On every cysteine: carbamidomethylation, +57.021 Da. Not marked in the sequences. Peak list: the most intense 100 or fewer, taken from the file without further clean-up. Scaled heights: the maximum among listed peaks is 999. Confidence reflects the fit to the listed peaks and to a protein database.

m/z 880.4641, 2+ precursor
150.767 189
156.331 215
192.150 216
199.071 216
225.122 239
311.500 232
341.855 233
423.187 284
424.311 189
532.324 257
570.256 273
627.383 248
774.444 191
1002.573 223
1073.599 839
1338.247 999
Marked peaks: 225.122 -> b2, 423.187 -> b4-H2O, 532.324 -> y4, 570.256 -> b5-H2O, 774.444 -> y6, 1002.573 -> y8, 1073.599 -> y9
Ranking:
* (pyro)-QIESFVADLELPFLR: strong
Mods: cyclisation to pyroglutamate on the N-terminus
Precursor mass error: -3.2 ppm
Share of listed intensity explained: 46%
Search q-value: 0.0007

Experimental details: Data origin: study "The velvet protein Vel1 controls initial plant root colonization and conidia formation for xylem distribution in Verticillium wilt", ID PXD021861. Sample: Verticillium dahliae JR2. Experimental condition: strain: JR2; material: mycelium; medium: potato dextrose medium; time: 72 h growth; extract: GFP-Trap affinity pull-down. Proteins were cut into peptides with trypsin. Source instrument: Q Exactive HF. The software merged each recognised isotope cluster into one peak at charge 1.